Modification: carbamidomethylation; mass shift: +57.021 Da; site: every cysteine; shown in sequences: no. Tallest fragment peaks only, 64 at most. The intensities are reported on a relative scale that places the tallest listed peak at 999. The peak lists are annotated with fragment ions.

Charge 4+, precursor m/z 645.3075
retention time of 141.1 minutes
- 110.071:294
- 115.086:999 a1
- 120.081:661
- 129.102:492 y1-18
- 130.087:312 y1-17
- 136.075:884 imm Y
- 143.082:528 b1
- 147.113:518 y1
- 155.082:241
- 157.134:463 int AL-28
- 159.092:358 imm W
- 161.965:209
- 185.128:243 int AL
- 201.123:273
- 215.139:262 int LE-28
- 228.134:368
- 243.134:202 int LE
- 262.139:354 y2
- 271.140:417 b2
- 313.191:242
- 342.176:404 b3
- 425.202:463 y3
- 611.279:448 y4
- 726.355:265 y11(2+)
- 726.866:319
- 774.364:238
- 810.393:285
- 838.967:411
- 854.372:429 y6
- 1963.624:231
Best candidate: (carb)-VQALEEANNDLENKIQDWYDK (prob. 0.40)
Observed mass: 2577.201 Da

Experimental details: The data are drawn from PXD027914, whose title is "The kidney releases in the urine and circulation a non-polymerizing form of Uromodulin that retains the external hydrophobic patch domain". Sample: Homo sapiens. Conditions of this sample: material: urine; method: Orbitrap Exploris 480, FAIMS 3 compensation voltages, 180 min gradient. For digestion, trypsin was used. Fragmentation method: HCD.